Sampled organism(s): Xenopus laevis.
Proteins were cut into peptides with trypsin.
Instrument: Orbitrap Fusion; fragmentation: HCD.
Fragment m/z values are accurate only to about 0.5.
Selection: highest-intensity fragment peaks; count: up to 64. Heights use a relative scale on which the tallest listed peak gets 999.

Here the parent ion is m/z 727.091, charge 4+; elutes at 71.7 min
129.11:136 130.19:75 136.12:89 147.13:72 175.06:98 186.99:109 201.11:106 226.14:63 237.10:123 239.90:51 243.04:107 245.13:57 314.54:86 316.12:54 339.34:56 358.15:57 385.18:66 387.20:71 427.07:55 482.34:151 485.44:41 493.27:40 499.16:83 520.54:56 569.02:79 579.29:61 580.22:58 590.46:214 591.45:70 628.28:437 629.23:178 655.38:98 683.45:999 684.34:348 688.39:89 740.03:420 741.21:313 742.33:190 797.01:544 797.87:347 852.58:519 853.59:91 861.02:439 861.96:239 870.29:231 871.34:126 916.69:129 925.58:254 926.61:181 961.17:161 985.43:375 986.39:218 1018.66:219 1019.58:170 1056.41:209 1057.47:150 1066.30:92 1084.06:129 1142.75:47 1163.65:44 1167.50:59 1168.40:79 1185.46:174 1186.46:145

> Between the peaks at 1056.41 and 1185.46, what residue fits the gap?
They sit 129.05 apart, and that matches glutamate (E) (residue mass 129.04).

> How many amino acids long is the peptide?
Its length is 25 residues.

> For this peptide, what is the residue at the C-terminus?
Arginine (R)

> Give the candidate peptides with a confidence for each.
RLDNELEDAEQNLGESEIRDAMMAR - very high

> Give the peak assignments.
y12^2 (683.45) | y14^2 (797.01) | y15^2 (861.02) | b5 (628.28) | y13^2 (740.03) | b8 (985.43) | y16^2 (925.58) | b7 (870.29) | y18^2 (1018.66) | b8 iso1 (986.39) | y10^2 (590.46) | b9 (1056.41) | b5 iso1 (629.23) | b10 (1185.46) | y17^2 (961.17) | y8^2 (482.34) | b9 iso1 (1057.47) | b10 iso1 (1186.46) | a1 (129.11) | b7 iso1 (871.34) | y1 (175.06) | b5^2 (314.54) | b4 (499.16) | b10-17 (1168.40) | b3 (385.18) | y5 (579.29) | b10-18 (1167.50) | b8^2 (493.27)